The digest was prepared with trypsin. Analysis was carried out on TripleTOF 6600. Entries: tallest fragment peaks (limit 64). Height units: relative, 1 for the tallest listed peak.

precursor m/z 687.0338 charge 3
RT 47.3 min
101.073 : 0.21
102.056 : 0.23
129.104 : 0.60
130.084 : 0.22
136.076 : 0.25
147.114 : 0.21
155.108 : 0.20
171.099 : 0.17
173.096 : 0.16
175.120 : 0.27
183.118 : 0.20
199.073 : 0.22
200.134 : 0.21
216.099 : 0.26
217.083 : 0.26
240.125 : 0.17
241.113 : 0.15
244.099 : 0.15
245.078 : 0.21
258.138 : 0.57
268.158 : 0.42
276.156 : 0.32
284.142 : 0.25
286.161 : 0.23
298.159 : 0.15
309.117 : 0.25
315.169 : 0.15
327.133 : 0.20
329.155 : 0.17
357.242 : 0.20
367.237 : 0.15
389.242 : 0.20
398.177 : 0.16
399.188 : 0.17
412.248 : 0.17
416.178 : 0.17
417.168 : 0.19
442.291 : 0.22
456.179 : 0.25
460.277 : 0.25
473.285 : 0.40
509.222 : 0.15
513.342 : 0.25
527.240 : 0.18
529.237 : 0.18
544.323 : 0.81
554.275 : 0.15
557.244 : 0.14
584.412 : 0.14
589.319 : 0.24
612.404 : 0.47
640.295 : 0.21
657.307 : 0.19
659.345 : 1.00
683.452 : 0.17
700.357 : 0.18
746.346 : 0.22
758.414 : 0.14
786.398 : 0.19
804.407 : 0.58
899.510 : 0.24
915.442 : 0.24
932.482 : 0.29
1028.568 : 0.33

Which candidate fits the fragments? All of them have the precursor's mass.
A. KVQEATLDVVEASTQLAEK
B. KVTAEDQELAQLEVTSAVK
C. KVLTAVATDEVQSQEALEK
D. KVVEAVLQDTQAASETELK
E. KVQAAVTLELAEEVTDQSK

C. Compare the matched b and y ions: 3 for A, 1 for B, 12 for C, 2 for D and 1 for E.

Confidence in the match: 0.99
What each peak is: 101.073 -> imm. Q; 102.056 -> imm. E; 129.104 -> y1-H2O; 130.084 -> y1-NH3; 147.114 -> y1; 276.156 -> y2; 286.161 -> y5-H2O++; 389.242 -> y3; 416.178 -> int SQEA; 460.277 -> y4; 513.342 -> b5; 584.412 -> a6; 589.319 -> y5; 612.404 -> b6; 683.452 -> b7; 700.357 -> y6-NH3; 786.398 -> y7-H2O; 804.407 -> y7; 899.510 -> b9; 915.442 -> y8-NH3; 932.482 -> y8; 1028.568 -> b10
Probably co-isolated: KADMQTAPWKQAYENNNVDAGIQR [z=4] - 175.120 -> y1; 315.169 -> b3; 473.285 -> y4; 544.323 -> y5; 659.345 -> y6; 758.414 -> y7